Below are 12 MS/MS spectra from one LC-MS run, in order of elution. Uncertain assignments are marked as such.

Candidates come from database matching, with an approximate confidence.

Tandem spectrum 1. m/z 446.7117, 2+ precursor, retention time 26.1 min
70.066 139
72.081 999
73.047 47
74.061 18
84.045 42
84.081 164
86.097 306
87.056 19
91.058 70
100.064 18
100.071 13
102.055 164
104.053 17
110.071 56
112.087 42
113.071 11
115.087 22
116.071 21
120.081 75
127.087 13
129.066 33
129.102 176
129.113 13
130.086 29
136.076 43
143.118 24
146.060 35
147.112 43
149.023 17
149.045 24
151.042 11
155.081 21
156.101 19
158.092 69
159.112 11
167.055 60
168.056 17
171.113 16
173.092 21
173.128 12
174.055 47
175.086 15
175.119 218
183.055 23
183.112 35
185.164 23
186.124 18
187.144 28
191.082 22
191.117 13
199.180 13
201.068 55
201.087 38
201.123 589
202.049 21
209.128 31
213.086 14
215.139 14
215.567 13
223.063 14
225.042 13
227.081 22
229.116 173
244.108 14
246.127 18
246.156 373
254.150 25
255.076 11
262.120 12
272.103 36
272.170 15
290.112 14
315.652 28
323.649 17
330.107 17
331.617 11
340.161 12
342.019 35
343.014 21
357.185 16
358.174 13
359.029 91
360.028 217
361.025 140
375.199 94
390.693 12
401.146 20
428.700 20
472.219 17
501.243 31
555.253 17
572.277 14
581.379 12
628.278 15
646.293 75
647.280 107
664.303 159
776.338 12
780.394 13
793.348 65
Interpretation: VEW(diox)AEAR, probability 90%
Modifications: dioxidation on W3
Theoretical neutral mass: 891.4086 Da
Species: Rattus norvegicus
Neutral mass: 891.409 Da
Matched peaks:
Imm-V	72.081
a2	201.123
y2	246.156
y1	175.119
b2	229.116
Imm-E	102.055
y5	664.303
y3	375.199
y5-H2O	646.293
y1-NH3	158.092
y6	793.348
Imm-R-NH3	112.087
Imm-E-H2O	84.045
internal-AE	201.087
internal-AE-CO	173.092
y5-H2O²⁺	323.649
y3-H2O	357.185
internal-W(diox)A	290.112
Imm-R	129.113
y3-NH3	358.174
internal-W(diox)A-CO	262.120

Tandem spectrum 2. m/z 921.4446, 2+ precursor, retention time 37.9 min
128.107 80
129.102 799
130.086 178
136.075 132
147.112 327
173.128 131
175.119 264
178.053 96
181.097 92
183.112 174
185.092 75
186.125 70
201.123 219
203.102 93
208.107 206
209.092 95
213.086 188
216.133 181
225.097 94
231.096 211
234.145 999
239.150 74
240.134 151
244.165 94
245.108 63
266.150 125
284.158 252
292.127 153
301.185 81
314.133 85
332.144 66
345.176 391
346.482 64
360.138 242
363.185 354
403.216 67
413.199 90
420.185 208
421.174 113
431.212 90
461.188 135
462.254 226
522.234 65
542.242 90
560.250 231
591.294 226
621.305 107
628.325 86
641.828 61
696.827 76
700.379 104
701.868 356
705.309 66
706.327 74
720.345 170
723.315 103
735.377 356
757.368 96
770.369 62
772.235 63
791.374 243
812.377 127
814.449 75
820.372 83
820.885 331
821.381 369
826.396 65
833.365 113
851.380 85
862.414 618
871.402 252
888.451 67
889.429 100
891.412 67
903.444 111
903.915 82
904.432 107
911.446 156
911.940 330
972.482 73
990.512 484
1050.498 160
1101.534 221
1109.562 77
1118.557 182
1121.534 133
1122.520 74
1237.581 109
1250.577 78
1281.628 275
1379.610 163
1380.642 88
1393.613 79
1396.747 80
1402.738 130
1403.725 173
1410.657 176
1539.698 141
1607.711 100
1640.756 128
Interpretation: VTTEEYQKAAEEVESK via the M+1 peak, probability 99%
Modifications: none
Theoretical neutral mass: 1839.8738 Da
Neutral mass: 1840.875 Da (M+1 peak)
Matched peaks:
y2	234.145
y1-H2O	129.102
y8	862.414
y9	990.512
y3-H2O	345.176
y14²⁺+i	821.381
y3	363.185
y14²⁺	820.885
p-H2O²⁺	911.940
y1	147.112
y11	1281.628
y15²⁺	871.402
b3-H2O	284.158
y7	791.374
internal-TEE	360.138
b5	560.250
y5	591.294
y4	462.254
y10-NH3	1101.534
b2	201.123
internal-TE	231.096
internal-TE-H2O	213.086
y10	1118.557
y2-H2O	216.133
y1-NH3	130.086
y12	1410.657
b2-H2O	183.112
y6	720.345
b12	1379.610
b9	1050.498
internal-YQ	292.127
y13	1539.698
internal-TTEE	461.188
b10	1121.534
Imm-Y	136.075
a2	173.128
y14	1640.756
y14-NH3²⁺	812.377
b7-H2O	833.365
b6	723.315
b14	1607.711
internal-TT	203.102
b5-H2O	542.242
b4	431.212
b4-H2O	413.199
b7	851.380
internal-TTE-H2O	314.133
y12-NH3	1393.613
b11	1250.577
y12-H2O²⁺	696.827
internal-TT-H2O	185.092
y9-H2O	972.482
a4	403.216
internal-TTE	332.144
b6-H2O	705.309
y13²⁺	770.369

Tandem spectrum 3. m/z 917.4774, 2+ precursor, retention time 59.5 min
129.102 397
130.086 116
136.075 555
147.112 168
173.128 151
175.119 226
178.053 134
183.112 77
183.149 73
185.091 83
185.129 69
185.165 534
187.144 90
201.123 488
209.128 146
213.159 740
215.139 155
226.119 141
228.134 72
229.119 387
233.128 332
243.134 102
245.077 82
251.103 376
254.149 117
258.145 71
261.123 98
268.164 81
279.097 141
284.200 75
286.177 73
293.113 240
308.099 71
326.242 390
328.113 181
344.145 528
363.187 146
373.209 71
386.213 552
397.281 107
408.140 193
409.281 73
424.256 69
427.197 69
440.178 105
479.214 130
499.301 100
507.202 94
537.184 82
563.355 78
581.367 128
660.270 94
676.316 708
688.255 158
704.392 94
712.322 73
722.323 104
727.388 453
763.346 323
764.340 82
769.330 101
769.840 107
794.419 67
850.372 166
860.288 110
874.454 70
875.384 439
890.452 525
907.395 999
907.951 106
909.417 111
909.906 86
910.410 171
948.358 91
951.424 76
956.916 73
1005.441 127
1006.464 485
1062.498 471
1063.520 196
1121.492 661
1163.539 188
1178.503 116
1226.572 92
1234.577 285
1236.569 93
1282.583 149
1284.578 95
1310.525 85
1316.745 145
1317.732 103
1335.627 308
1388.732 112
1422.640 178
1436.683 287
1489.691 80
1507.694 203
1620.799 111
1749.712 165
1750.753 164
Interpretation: LVLATTLDVGSSPSESEK via the M+1 peak, probability 99%
Modifications: none
Theoretical neutral mass: 1831.9415 Da
Neutral mass: 1832.940 Da (M+1 peak)
Matched peaks:
y9	907.395
b2	213.159
y6	676.316
y11	1121.492
a2	185.165
y10	1006.464
y1-H2O	129.102
b3	326.242
y7	763.346
y13	1335.627
y14	1436.683
y12	1234.577
y15	1507.694
y1	147.112
y8	850.372
y3	363.187
b6-H2O	581.367
y1-NH3	130.086
y16	1620.799
b4	397.281
internal-LAT-H2O	268.164
y15-H2O	1489.691
internal-LAT	286.177
y2-H2O	258.145

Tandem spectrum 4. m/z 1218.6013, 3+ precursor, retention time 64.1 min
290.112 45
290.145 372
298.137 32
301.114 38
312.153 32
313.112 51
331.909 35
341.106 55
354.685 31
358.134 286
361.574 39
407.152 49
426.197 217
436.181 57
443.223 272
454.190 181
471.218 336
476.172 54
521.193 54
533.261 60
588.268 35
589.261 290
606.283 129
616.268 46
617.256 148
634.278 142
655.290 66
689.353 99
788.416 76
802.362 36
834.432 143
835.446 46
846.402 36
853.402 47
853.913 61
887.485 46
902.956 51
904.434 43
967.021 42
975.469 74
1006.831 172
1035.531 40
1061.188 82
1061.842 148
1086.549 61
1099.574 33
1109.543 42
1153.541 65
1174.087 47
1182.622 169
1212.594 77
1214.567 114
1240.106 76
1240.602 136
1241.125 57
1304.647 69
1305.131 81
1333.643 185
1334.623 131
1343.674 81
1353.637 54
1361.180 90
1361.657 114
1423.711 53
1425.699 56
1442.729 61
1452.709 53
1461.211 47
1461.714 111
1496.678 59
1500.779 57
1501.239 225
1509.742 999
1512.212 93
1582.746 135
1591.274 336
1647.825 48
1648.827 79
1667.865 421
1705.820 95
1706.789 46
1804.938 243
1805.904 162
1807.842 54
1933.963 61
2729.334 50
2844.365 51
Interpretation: GGENIYPAELEDFFHKHPQVQEAQVVGVKDDR via the M+2 peak, probability 99%
Modifications: none
Theoretical neutral mass: 3650.7754 Da
Neutral mass: 3652.782 Da (M+2 peak)
Matched peaks:
y26²⁺	1509.742
y15	1667.865
y2	290.145
b5	471.218
y27²⁺	1591.274
b4	358.134
a5	443.223
y16	1804.938
y26-NH3²⁺	1501.239
b5-NH3	454.190
y20²⁺	1182.622
b6-NH3	617.256
y15²⁺	834.432
b6	634.278
y21²⁺+i	1240.602
y27-NH3²⁺	1582.746
a6	606.283
y25²⁺+i	1461.714
y6	689.353
y23²⁺	1361.180
y12	1343.674
y7	788.416
y21²⁺	1240.106
y22²⁺	1304.647
internal-PAELED	655.290
y13	1442.729
y4	533.261
y26-H2O²⁺	1500.779
y24²⁺	1425.699
b4-NH3	341.106
y25-NH3²⁺	1452.709
y16²⁺	902.956
y28²⁺	1647.825
y20-NH3²⁺	1174.087
y25²⁺	1461.211
y8	887.485
b6-H2O	616.268
y17²⁺	967.021
y18²⁺	1035.531
internal-GEN	301.114
b8	802.362
internal-PAE	298.137

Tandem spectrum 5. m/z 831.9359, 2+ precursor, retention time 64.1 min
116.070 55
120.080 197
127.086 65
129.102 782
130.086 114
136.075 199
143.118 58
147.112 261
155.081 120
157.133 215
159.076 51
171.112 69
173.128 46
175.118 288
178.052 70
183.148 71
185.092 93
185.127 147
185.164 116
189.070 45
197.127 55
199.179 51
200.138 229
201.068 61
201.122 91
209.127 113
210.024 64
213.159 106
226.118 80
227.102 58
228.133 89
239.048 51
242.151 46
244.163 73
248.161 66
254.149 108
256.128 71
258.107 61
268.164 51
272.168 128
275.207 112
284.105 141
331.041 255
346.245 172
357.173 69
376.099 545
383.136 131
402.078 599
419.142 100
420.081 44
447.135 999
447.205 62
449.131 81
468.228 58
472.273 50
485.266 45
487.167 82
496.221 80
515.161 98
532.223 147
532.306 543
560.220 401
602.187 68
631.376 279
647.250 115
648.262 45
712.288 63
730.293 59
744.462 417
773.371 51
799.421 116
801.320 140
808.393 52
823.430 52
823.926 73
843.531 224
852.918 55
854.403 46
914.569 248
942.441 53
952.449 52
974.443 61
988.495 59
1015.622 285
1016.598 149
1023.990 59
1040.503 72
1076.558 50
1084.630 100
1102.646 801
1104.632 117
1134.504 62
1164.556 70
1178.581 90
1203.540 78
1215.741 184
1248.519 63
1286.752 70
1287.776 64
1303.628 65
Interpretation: C(nem)M(ox)ALSTAVLVGEAKK via the M+1 peak, probability 99%
Modifications: N-ethylmaleimide on C1 and oxidation on M2
Theoretical neutral mass: 1660.8528 Da
Species: Rattus norvegicus
Neutral mass: 1661.857 Da (M+1 peak)
Matched peaks:
b3	447.135
y11	1102.646
y1-H2O	129.102
b2	376.099
y5	532.306
y7	744.462
b4	560.220
y10	1015.622
y6	631.376
y1	147.112
y9	914.569
internal-AK	200.138
y8	843.531
internal-AL-CO	157.133
y12	1215.741
y3	346.245
a4	532.223
internal-AL	185.127
b7-H2O	801.320
b3-CH4SO	383.136
internal-VL-CO	185.164
b5	647.250
y1-NH3	130.086
y2	275.207
internal-VL	213.159
a3	419.142
y11-H2O	1084.630
internal-LS	201.122
b4-CH4SO	496.221
y13	1286.752
internal-AV	171.112
a1	201.068
internal-GEA	258.107
b6-H2O	730.293
internal-AV-CO	143.118
internal-LS-CO	173.128
b8-CH4SO	854.403

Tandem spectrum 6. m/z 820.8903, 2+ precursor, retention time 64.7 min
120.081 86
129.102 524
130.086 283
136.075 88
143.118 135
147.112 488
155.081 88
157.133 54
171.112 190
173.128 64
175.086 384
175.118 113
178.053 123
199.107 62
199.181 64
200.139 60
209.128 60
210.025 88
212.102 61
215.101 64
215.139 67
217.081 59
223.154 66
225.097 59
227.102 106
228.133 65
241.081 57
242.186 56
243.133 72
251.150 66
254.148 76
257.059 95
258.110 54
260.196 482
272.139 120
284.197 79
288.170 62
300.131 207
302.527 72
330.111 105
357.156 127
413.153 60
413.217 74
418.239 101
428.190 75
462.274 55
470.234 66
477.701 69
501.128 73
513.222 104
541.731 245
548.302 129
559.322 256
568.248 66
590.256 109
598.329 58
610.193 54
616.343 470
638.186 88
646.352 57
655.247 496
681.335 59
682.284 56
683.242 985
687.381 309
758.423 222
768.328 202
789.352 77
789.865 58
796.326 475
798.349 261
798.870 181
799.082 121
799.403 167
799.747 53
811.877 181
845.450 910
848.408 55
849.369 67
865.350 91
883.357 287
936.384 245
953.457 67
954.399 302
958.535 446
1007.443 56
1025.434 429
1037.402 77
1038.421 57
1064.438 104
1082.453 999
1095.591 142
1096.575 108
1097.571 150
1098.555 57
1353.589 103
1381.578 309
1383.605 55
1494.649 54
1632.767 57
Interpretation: C(nem)TTDHISAAGPW(ox)LK, probability 75%
Neutral mass: 1639.766 Da
Matched peaks:
b10	1082.453
b5	683.242
y8	845.450
y1-H2O	129.102
a5	655.247
y1	147.112
y2	260.196
b6	796.326
y5	616.343
y9	958.535
b9	1025.434
b12	1381.578
y6	687.381
b8	954.399
b7	883.357
y1-NH3	130.086
y4	559.322
b10²⁺	541.731
b8-H2O	936.384
y7	758.423
internal-PW(ox)	300.131
a6	768.328
p-H2O²⁺	811.877
y10	1095.591
y10²⁺	548.302
internal-GPW(ox)	357.156
internal-PW(ox)-CO	272.139
b11²⁺	590.256
b2	330.111
b10-H2O	1064.438
b9²⁺	513.222
a12	1353.589
b7-H2O	865.350
internal-GP	155.081
internal-AGPW(ox)	428.190
internal-PW(ox)L	413.217
b8²⁺	477.701
internal-HI-CO	223.154
internal-HI	251.150
internal-TD	217.081
y2-H2O	242.186
b12-H2O²⁺	682.284
y3	462.274

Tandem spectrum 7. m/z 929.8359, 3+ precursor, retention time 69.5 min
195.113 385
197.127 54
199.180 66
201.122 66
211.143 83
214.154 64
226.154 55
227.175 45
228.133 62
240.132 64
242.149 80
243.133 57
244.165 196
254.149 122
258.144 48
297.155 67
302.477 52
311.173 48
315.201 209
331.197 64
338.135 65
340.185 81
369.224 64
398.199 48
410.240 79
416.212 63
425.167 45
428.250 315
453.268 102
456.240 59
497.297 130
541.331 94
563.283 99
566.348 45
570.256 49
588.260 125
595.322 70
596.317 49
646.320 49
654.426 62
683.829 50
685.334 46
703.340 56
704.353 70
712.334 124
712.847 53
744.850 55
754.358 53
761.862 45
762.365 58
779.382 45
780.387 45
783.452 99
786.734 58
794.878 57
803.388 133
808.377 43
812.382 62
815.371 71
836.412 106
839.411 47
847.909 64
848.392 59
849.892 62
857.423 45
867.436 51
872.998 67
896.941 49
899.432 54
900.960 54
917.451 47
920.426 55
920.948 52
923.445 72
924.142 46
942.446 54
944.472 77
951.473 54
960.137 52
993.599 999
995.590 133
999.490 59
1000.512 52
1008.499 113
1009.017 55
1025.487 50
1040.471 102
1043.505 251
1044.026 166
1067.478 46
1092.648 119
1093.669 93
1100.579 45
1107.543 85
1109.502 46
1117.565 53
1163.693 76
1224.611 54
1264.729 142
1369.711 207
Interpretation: VSQTGDPKETPPEGVTAVPLEILPSPK via the M+1 peak, probability 99%
Modifications: none
Theoretical neutral mass: 2785.4749 Da
Species: Rattus norvegicus
Neutral mass: 2786.486 Da (M+1 peak)
Matched peaks:
y9	993.599
internal-PP	195.113
y4	428.250
b10	1043.505
y2	244.165
y12	1264.729
b16-H2O²⁺	803.388
y9²⁺	497.297
b6	588.260
b14²⁺	712.334
y10	1092.648
internal-PLEI	453.268
y7	783.452
y5	541.331
internal-PL	211.143
internal-PLE	340.185
y4-H2O	410.240
y11	1163.693
b3-H2O	297.155
internal-VT	201.122
internal-IL-CO	199.180
b17²⁺	847.909
y3	331.197
internal-KE-H2O	240.132
b4	416.212
b16²⁺	812.382
y6	654.426
internal-PKET	456.240
b15²⁺+i	762.365
internal-LE	243.133
b14-H2O²⁺	703.340
y2-H2O	226.154
b9	942.446
internal-VP	197.127
b10-H2O	1025.487
b13²⁺	683.829
b6-H2O	570.256
b4-H2O	398.199
internal-KE	258.144
b17-NH3²⁺	839.411
b15²⁺	761.862
internal-IL	227.175
internal-PLEIL	566.348

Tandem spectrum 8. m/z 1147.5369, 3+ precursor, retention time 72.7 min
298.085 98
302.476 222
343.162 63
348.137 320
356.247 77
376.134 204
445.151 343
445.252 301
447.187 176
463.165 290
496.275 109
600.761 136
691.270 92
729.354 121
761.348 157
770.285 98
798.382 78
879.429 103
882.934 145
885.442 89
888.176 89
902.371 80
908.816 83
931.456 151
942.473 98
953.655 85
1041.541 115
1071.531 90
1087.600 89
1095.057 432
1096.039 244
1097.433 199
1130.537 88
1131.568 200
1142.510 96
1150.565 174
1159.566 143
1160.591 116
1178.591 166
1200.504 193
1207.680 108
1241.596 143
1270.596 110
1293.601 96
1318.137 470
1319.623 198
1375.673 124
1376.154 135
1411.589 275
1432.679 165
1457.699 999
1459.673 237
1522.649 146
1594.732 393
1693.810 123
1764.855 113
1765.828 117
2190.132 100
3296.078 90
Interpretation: C(nem)FSIDNPGYEPEVVAVHPGGDTVAVGGSDGNVR via the M+1 peak, probability 99%
Modifications: N-ethylmaleimide on C1
Theoretical neutral mass: 3438.5786 Da
Species: Rattus norvegicus
Neutral mass: 3439.589 Da (M+1 peak)
Matched peaks:
y16	1457.699
y27²⁺	1318.137
y23²⁺	1095.057
y17	1594.732
b3-H2O	445.151
a2	348.137
y4	445.252
b3	463.165
b2	376.134
y12	1131.568
internal-PGYE	447.187
y24-H2O²⁺	1150.565
y29²⁺	1432.679
y8	761.348
y10	931.456
y19²⁺	882.934
y24²⁺	1159.566
y18	1693.810
y16²⁺	729.354
y19	1764.855
internal-PEVVA	496.275
b5	691.270
b7	902.371
internal-IDN	343.162

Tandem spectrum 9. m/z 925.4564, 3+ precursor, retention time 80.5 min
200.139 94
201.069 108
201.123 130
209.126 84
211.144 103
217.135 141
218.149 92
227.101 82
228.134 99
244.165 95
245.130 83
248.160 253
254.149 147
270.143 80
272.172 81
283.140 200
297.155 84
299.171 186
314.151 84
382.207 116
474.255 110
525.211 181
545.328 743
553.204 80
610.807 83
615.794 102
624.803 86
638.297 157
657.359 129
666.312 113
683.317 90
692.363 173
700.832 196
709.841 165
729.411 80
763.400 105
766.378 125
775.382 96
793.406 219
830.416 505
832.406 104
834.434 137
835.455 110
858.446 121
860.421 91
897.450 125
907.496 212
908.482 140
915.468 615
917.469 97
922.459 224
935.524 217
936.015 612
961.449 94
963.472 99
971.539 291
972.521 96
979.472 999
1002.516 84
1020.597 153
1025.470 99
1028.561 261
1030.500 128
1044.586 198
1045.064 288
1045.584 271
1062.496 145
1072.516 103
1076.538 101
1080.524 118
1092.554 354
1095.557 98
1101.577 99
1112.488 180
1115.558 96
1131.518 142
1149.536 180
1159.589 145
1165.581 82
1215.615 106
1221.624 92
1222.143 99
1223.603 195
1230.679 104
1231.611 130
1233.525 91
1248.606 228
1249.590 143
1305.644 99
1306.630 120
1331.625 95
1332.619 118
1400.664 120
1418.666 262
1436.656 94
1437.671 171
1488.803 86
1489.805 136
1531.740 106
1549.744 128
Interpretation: GLQVVEHAC(nem)SVTSLMLGETM(ox)PSITK via the M+2 peak, probability 99%
Modifications: N-ethylmaleimide on C9 and oxidation on M20
Theoretical neutral mass: 2771.3544 Da
Species: Rattus norvegicus
Neutral mass: 2773.347 Da (M+2 peak)
Matched peaks:
y9	979.472
y5	545.328
y10	1092.554
b13-H2O	1418.666
y10-CH4SO	1028.561
y2	248.160
b11	1248.606
y8	922.459
y7	793.406
y11	1223.603
b3	299.171
b10	1149.536
y6	692.363
b13+i	1437.671
b13-H2O²⁺	709.841
b9	1062.496
b10-H2O	1131.518
b8	834.434
b14	1549.744
b16²⁺	897.450
b14-H2O²⁺	766.378
b12-NH3	1332.619
b7²⁺	382.207
b12-H2O²⁺	666.312
b14-H2O	1531.740
b7	763.400
b15-NH3²⁺	832.406
b11-H2O²⁺	615.794
b14²⁺	775.382
b12-H2O	1331.625
b13	1436.656
y9-H2O	961.449
b11²⁺	624.803
y7-CH4SO	729.411

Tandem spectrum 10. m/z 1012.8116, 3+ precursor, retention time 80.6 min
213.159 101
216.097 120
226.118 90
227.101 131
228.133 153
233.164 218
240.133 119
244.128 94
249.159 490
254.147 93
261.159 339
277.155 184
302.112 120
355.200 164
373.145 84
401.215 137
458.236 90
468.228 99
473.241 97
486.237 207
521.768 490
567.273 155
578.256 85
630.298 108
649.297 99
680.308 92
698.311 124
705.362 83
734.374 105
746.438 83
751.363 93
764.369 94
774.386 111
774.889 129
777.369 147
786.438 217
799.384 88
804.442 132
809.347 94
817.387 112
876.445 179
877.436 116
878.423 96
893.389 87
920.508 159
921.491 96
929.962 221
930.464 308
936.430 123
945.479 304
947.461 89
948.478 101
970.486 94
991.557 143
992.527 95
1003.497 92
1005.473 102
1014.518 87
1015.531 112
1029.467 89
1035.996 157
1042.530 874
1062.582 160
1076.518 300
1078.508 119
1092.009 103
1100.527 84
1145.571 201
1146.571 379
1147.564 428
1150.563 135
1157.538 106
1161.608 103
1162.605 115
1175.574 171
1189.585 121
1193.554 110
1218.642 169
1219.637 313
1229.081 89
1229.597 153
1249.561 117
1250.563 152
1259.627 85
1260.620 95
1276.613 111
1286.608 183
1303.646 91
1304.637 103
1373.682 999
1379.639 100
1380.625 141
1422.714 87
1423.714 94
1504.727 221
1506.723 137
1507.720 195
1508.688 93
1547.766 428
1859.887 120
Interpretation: YLWDASVEPDPEKMPSFPPNYGLPER via the M+2 peak, probability 99%
Modifications: none
Theoretical neutral mass: 3033.4219 Da
Species: Rattus norvegicus
Neutral mass: 3035.413 Da (M+2 peak)
Matched peaks:
y12	1373.682
y9	1042.530
a2	249.159
y9²⁺	521.768
y16²⁺+i	930.464
y8	945.479
y16²⁺	929.962
y13	1504.727
internal-LWDA	486.237
b2	277.155
y23²⁺	1286.608
internal-PEK	355.200
y18²⁺	1035.996
internal-PDPEK	567.273
y3	401.215
y10	1189.585
b7-H2O	817.387
y11	1276.613
y21²⁺	1193.554
y11-NH3²⁺	630.298
y6	734.374
y19-NH3²⁺	1092.009
y24²⁺	1379.639
b5	649.297
y8²⁺	473.241
y11-NH3+i	1260.620
y22²⁺	1229.081
b4	578.256
y11-NH3	1259.627
y19²⁺	1100.527

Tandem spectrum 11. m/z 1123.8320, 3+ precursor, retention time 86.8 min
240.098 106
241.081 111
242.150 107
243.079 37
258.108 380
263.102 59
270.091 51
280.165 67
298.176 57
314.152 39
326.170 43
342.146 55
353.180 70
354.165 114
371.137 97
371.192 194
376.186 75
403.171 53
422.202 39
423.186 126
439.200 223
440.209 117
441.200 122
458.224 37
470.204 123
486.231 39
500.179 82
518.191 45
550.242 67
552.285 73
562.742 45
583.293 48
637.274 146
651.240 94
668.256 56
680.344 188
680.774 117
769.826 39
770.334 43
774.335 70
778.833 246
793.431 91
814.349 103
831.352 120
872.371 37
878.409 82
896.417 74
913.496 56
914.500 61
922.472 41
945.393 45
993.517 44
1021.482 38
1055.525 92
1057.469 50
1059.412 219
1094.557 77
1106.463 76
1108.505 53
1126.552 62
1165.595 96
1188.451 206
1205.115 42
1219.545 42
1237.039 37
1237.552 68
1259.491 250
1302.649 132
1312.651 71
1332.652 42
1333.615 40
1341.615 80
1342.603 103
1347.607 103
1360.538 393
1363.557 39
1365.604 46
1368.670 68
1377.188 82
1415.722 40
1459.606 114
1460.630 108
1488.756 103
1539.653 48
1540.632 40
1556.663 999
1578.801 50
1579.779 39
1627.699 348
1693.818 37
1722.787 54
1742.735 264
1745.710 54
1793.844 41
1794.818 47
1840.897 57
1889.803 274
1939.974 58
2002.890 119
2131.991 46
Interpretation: QELSC(nem)PLC(nem)LQLFDAPVTAEC(nem)GHSFC(nem)R via the M+2 peak, probability 99%
Modifications: N-ethylmaleimide on C5, N-ethylmaleimide on C8, N-ethylmaleimide on C20 and N-ethylmaleimide on C25
Theoretical neutral mass: 3366.4818 Da
Species: Rattus norvegicus
Neutral mass: 3368.474 Da (M+2 peak)
Matched peaks:
y12	1556.663
y10	1360.538
b2	258.108
y13	1627.699
y15	1889.803
y14	1742.735
y9	1259.491
y12²⁺	778.833
internal-C(nem)PL	439.200
y7	1059.412
y8	1188.451
b3	371.192
internal-PLC(nem)LQ	680.344
y4	637.274
internal-C(nem)LQ	470.204
b4-NH3	441.200
y6	831.352
y16	2002.890
b4-H2O	440.209
y10²⁺	680.774
y11	1459.606
b3-NH3	354.165
b2-NH3	241.081
internal-LQ	242.150
b2-H2O	240.098
b10-H2O	1347.607
y13²⁺	814.349
internal-PLC(nem)LQL	793.431
b7-H2O	878.409
y21²⁺	1341.615
b8-H2O	1106.463
internal-LFD	376.186
b7	896.417
internal-PLC(nem)L	552.285
y5	774.335
b3-H2O	353.180
b9	1237.552
internal-PVT-H2O	280.165
y3	550.242
internal-FD	263.102
internal-PVT	298.176
internal-LC(nem)	342.146
b13-H2O	1722.787
y2	403.171
y17-NH3²⁺	1057.469
internal-LC(nem)LQ	583.293
b14-NH3	1794.818
b10	1365.604
y15²⁺	945.393
y12-H2O²⁺+i	770.334
b9-H2O	1219.545
y12-H2O²⁺	769.826
internal-LC(nem)-CO	314.152
b4	458.224

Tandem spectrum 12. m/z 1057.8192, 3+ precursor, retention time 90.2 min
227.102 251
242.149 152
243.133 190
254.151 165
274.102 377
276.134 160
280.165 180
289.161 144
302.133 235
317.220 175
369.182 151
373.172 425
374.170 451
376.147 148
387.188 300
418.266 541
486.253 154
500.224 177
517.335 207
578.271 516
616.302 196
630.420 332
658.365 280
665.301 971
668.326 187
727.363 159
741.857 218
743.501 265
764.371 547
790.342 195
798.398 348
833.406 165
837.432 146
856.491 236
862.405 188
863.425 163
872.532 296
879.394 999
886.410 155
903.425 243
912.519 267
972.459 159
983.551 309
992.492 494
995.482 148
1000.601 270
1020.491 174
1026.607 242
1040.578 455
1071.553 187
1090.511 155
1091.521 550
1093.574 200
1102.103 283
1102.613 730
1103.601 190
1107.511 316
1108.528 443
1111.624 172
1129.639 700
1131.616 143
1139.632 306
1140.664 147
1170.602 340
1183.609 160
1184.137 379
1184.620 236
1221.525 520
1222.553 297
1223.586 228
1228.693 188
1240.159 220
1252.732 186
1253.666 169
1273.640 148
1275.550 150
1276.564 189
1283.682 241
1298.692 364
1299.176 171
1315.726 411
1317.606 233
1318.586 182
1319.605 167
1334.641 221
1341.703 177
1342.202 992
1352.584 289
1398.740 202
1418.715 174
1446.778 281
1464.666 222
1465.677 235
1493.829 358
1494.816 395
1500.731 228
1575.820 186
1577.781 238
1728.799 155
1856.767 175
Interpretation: LMSANASDLPLSIEC(nem)FMNDIDVSGTMNR via the M+2 peak, probability 90%
Modifications: N-ethylmaleimide on C15
Theoretical neutral mass: 3168.4236 Da
Species: Rattus norvegicus
Neutral mass: 3170.436 Da (M+2 peak)
Matched peaks:
y8	879.394
y6	665.301
y7	764.371
y5	578.271
y9	992.492
y7-NH3²⁺	374.170
internal-ASD	274.102
y10	1107.511
internal-ASDL	387.188
y12	1352.584
b9	903.425
internal-DVS	302.133
b8	790.342
y23-NH3²⁺	1318.586
b5-NH3	500.224
y15	1856.767
b9-NH3	886.410
y2	289.161

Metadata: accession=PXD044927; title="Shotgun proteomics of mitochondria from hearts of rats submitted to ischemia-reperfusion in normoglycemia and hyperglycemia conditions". The sample under study is from Rattus norvegicus. Sample conditions: material: cardiac mitochondria; treatment: ex vivo ischemia-reperfusion; medium: hyperglycemic Krebs-Henseleit buffer. enzyme=trypsin. The mass spectrometer used for acquisition was Q Exactive HF.